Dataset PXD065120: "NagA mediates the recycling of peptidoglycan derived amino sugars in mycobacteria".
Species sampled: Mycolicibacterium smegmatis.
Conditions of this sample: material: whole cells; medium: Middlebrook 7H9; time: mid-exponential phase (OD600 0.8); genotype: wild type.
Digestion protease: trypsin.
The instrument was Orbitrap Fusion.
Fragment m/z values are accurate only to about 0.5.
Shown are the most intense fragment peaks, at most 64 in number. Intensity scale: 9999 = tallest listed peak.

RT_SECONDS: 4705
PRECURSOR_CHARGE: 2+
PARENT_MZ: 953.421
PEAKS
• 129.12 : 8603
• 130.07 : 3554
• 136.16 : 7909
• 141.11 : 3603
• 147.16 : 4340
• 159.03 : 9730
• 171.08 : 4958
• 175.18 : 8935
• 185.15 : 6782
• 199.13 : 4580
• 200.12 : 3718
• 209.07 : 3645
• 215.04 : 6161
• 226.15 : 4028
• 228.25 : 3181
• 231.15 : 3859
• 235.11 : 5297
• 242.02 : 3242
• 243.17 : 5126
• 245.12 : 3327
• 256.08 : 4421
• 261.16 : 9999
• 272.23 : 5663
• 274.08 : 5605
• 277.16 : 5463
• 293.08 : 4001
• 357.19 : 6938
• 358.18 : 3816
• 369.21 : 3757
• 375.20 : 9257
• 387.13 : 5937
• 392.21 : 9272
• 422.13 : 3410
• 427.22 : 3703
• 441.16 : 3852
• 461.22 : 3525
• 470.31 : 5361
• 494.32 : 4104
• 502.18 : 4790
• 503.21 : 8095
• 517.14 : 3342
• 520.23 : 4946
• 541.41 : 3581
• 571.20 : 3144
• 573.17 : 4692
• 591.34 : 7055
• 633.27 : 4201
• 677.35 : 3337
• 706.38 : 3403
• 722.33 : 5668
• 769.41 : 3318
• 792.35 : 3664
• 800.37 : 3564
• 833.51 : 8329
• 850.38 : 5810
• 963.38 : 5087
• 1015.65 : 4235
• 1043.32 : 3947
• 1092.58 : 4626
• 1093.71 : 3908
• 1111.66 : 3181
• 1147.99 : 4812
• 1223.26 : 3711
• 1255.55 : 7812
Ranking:
1) TGTDFEYELQMAQMNK (almost certain, 99%)
Elemental formula: C81H124N20O29S2 | Calculated mass: 1904.8285 Da | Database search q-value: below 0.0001 | Species: Mycolicibacterium smegmatis | Stretches of unproven order: T1-G2, T3-D4, F5-E6
Fragment annotation:
| m/z | ion |
|---|---|
| 129.12 | y1-H2O |
| 136.16 | imm(Y) |
| 141.11 | b2-H2O |
| 147.16 | y1 |
| 159.03 | b2 |
| 243.17 | y2-H2O |
| 261.16 | y2 |
| 375.20 | b4 |
| 392.21 | y3 |
| 520.23 | y4 |
| 591.34 | y5 |
| 633.27 | b6-H2O |
| 722.33 | y6 |
| 850.38 | y7 |
| 963.38 | y8 |
| 1092.58 | y9 |
| 1093.71 | y9 M+1 |
| 1255.55 | y10 |